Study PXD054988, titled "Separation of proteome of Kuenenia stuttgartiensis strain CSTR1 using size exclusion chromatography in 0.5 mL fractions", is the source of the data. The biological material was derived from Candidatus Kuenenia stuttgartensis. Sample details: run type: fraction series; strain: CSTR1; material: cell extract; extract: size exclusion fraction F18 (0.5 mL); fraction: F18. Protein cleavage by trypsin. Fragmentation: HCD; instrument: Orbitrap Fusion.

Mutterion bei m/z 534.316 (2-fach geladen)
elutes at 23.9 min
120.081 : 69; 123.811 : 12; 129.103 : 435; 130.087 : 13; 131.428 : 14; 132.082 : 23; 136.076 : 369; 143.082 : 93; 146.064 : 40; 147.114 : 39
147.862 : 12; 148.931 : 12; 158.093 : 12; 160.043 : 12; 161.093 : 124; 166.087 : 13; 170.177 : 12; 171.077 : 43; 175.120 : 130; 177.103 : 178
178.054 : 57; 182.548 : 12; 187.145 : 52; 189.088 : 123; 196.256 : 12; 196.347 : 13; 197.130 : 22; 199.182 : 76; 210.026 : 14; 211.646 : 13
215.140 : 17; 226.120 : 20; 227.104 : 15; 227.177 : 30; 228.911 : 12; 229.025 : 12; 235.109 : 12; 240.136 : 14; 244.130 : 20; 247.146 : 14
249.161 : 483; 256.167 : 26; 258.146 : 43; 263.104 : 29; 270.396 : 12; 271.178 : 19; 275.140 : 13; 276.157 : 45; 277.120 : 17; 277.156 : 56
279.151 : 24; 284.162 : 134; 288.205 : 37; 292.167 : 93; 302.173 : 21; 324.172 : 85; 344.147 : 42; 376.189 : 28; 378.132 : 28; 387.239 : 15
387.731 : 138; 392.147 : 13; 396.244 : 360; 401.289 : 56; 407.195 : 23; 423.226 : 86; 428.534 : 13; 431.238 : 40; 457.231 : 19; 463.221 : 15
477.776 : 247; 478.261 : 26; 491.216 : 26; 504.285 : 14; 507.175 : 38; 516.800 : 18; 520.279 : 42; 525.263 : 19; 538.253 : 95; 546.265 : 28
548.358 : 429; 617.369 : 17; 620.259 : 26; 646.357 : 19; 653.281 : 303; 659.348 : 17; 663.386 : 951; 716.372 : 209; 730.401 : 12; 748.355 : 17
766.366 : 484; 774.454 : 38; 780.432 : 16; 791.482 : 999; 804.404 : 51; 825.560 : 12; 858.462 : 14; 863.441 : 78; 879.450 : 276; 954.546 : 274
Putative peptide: LYKDFLLR
Est. probability: 99%
Modified residues: none
Chemical formula: C52H82N12O12
Monoisotopic mass: 1066.6175 Da
Share of listed intensity explained: 56%
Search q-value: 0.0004
Protein's organism: Kuenenia stuttgartiensis
Neutral mass: 1066.617 Da
Peak annotations:
  120.081 imm. F
  136.076 imm. Y
  158.093 y1-NH3
  175.120 y1
  199.182 internal LL-CO
  227.177 internal LL
  235.109 internal DF-CO
  244.130 internal KD
  249.161 a2
  263.104 internal DF
  271.178 y2-NH3
  277.156 b2
  288.205 y2
  292.167 internal YK
  376.189 internal DFL
  387.239 b3-H2O
  387.731 y6-NH3(2+)
  396.244 y6(2+)
  401.289 y3
  407.195 internal YKD
  477.776 y7(2+)
  504.285 internal KDFL
  520.279 b4
  548.358 y4
  646.357 y5-NH3
  663.386 y5
  774.454 y6-NH3
  780.432 b6
  791.482 y6
  954.546 y7